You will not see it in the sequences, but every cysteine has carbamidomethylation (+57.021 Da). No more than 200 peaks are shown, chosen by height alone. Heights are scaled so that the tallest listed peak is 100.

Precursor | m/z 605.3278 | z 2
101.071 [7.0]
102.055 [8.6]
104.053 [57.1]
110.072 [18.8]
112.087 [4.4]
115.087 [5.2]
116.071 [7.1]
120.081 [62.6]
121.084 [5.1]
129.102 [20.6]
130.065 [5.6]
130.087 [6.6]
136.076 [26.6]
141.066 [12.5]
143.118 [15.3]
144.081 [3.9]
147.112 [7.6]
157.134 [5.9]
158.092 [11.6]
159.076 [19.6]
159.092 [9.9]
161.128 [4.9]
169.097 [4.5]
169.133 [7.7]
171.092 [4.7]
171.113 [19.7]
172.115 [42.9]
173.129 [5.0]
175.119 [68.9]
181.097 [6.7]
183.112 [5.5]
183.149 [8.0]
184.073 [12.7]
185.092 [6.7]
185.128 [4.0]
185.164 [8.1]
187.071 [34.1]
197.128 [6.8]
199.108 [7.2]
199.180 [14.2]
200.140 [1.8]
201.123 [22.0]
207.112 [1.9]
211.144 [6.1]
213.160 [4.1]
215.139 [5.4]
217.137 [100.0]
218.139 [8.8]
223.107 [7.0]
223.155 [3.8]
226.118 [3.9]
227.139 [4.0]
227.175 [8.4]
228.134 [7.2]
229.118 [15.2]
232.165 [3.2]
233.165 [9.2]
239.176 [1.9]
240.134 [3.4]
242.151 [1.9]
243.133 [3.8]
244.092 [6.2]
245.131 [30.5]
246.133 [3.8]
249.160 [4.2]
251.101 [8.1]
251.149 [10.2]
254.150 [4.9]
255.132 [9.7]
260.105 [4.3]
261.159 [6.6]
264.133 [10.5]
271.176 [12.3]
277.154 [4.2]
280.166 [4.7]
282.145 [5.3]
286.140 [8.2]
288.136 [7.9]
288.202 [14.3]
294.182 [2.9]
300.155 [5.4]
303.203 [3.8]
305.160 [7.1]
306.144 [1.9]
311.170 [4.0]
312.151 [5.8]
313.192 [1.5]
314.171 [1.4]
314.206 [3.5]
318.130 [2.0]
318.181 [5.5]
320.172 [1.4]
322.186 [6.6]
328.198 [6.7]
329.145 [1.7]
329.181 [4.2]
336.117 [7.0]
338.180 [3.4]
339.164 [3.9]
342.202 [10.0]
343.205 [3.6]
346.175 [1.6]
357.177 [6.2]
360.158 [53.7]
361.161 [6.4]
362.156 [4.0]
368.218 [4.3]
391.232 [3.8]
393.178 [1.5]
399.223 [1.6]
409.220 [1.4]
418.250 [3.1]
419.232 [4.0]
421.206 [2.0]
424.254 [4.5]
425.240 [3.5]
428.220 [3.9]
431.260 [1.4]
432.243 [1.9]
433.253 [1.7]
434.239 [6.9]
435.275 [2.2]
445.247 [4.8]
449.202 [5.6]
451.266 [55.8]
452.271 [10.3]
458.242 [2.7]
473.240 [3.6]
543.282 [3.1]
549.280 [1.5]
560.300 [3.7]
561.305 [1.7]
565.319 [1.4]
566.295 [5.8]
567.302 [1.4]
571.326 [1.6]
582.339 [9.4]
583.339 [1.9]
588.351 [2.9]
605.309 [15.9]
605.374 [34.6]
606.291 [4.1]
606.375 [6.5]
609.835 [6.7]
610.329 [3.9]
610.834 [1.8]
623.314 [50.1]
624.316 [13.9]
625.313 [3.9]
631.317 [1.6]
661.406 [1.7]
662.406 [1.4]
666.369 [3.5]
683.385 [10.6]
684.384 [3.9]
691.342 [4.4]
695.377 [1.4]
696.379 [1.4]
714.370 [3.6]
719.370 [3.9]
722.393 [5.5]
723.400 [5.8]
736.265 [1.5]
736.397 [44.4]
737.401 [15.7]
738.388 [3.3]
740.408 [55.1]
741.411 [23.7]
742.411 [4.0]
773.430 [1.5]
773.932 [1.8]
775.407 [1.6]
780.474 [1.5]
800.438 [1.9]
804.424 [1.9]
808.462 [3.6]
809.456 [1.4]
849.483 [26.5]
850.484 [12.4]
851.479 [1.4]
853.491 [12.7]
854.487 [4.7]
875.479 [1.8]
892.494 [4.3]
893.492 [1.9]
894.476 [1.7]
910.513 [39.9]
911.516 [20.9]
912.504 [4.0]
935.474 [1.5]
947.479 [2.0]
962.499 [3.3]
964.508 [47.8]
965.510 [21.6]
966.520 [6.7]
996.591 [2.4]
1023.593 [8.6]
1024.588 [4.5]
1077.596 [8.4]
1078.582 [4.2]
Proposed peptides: {"GELGLGTFIFR": "90%"}
Theoretical neutral mass: 1208.6554 Da; Error: -11.8 ppm; Intensity explained: 26%; Cleavages seen: 9 of 10; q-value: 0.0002; Protein's organism: Neurospora crassa; Order not shown by the fragments: G1-E2
Fragment ions:
175.119,y1
120.081,imm. F
740.408,y6
910.513,y8
187.071,b2
741.411,y6 isotope
911.516,y8 isotope
159.076,a2
853.491,y7
158.092,y1-17
683.385,y5
582.339,y4
102.055,imm. E
1023.593,y9
288.136,internal GTF-18
228.134,internal GLG
305.160,y2-17
322.186,y2
357.177,b4
722.393,y6-18
300.155,b3
282.145,b3-18
121.084,imm. F isotope
854.487,y7 isotope
1024.588,y9 isotope
112.087,imm. R-17
892.494,y8-18
329.181,a4
742.411,y6 2nd isotope
684.384,y5 isotope
339.164,b4-18
435.275,y3
893.492,y8-18 isotope
306.144,internal GTF
583.339,y4 isotope
Further peaks fit a co-eluting peptide: MLDILGDYLR [z=2] - b2 245.131, y2 288.202, b3 360.158, y3 451.266, b4 473.240, y4 566.295, y5 623.314, y6 736.397, y7 849.483, y8 964.508, y9 1077.596

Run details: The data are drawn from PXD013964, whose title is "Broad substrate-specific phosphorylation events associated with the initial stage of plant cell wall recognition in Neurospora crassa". The sample originates from Neurospora crassa. Sample conditions: strain: FGSC 2489; genotype: wild type; medium: Vogel's salts, pre-grown on 2% sucrose; treatment: glucomannodextrins; dose: 2 mM; time: 2 minute. The digest was prepared with trypsin. The experiment used Q Exactive as its mass spectrometer.